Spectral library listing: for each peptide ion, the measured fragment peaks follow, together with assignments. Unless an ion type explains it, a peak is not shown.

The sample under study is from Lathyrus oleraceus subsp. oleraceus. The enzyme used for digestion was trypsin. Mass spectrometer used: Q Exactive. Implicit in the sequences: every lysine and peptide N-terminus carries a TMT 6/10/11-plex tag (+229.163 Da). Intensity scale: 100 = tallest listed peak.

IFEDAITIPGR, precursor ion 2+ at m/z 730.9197
(112.087,4) [immonium R-17]
(120.081,16) [immonium F]
(157.108,3) [y(1)-18]
(158.092,10) [y(1)-17]
(175.119,25) [y(1)]
(230.170,100) [tag ion]
(268.166,2) [internal IPG]
(286.176,4) [internal AIT]
(298.103,2) [internal EDA-18]
(300.154,2) [internal DAI]
(312.166,23) [y(3)-17]
(315.259,19) [a(1)]
(316.113,4) [internal EDA]
(329.193,25) [y(3)]
(343.254,20) [b(1)]
(392.145,5) [internal FED]
(401.203,2) [internal DAIT]
(442.277,5) [y(4)]
(463.182,5) [internal FEDA]
(490.322,8) [b(2)]
(543.326,5) [y(5)]
(591.371,2) [a(3)]
(619.365,6) [b(3)]
(656.408,2) [y(6)]
(727.447,29) [y(7)]
(734.391,36) [b(4)]
(777.434,4) [a(5)]
(805.430,30) [b(5)]
(842.474,6) [y(8)]
(918.521,8) [b(6)]
(1001.551,11) [b(7)-18]
(1019.557,3) [b(7)]
(1118.590,12) [y(10)]
Estimated confidence: probable

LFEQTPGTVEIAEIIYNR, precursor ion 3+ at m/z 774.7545
(112.087,4) [immonium R-17]
(120.081,7) [immonium F]
(136.076,14) [immonium Y]
(155.081,19) [internal PG]
(157.133,3) [internal IA-28]
(158.092,7) [y(1)-17]
(159.076,3) [internal GT]
(173.092,3) [internal AE-28]
(173.129,7) [internal TV-28]
(175.119,24) [y(1)]
(185.129,7) [internal IA]
(201.087,17) [internal AE]
(201.123,9) [internal TV]
(215.139,14) [internal EI-28]
(229.118,10) [internal VE]
(230.170,27) [tag ion]
(238.119,45) [internal TPG-18]
(243.134,11) [internal EI]
(249.160,4) [internal IY-28]
(256.129,24) [internal TPG]
(272.135,18) [y(2)-17]
(277.154,3) [internal IY]
(278.113,5) [internal YN]
(289.162,10) [y(2)]
(296.160,4) [internal EIA-18]
(314.171,27) [internal EIA]
(315.259,16) [a(1)]
(343.254,36) [b(1)]
(355.197,6) [internal PGTV]
(427.255,7) [internal IAEI]
(435.198,15) [y(3)-17]
(443.214,7) [internal EIAE]
(452.225,29) [y(3)]
(462.328,7) [a(2)]
(484.239,13) [internal PGTVE]
(490.323,40) [b(2)]
(548.281,4) [y(4)-17]
(565.309,31) [y(4)]
(591.370,15) [a(3)]
(619.365,70) [b(3)]
(678.393,36) [y(5)]
(719.428,22) [a(4)]
(747.424,95) [b(4)]
(807.436,32) [y(6)]
(820.477,27) [a(5)]
(830.461,26) [b(5)-18]
(848.471,100) [b(5)]
(878.473,56) [y(7)]
(984.532,3) [b(7)-18]
(991.557,30) [y(8)]
(1002.547,10) [b(7)]
(1075.601,4) [a(8)]
(1085.583,23) [b(8)-18]
(1102.593,4) [y(9)-18]
(1103.593,16) [b(8)]
(1120.601,32) [y(9)]
(1184.652,8) [b(9)-18]
(1202.663,3) [b(9)]
(1219.671,10) [y(10)]
(1331.707,13) [b(10)]
(1377.735,6) [y(12)]
(1474.785,9) [y(13)]
Estimated confidence: secure